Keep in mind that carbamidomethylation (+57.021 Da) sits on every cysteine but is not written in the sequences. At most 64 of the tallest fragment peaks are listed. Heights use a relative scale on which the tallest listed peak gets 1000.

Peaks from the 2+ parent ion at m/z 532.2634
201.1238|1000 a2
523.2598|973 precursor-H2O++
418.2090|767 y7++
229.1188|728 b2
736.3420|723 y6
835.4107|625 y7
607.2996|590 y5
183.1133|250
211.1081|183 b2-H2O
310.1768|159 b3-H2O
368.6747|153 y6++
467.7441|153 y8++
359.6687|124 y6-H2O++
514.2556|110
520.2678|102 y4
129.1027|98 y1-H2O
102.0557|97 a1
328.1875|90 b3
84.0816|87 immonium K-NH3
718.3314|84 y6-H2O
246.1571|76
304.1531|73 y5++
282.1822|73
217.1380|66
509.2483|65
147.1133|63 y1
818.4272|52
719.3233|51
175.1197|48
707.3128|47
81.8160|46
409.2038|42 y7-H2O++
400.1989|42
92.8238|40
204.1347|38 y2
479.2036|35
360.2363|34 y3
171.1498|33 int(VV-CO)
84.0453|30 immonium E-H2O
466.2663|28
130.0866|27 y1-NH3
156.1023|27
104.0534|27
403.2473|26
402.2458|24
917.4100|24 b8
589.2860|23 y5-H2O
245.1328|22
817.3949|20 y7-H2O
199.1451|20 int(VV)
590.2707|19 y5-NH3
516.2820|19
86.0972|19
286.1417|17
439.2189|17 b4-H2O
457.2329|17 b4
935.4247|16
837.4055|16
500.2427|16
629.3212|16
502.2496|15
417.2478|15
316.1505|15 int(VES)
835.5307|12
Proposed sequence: EVVESCRGK
Certainty: almost certain
Alternative assignments: -
Formula: C42H74N14O16S
Calculated mass: 1062.5128 Da
Precursor mass error: -0.5 ppm
Intensity explained: 85%
Protein match: UDP-glucose 6-dehydrogenase (Ugdh, O70475)
Protein's organism: Mus musculus
Order not shown by the fragments: none

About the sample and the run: This sample is of Mus musculus origin. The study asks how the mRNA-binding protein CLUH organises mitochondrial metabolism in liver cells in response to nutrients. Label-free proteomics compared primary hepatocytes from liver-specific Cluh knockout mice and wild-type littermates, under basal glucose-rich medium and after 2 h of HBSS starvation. The sample: material: primary hepatocytes; genotype: liver-specific Cluh knockout. Protease used: trypsin. Instrument used: Q Exactive. Fragmentation used: HCD.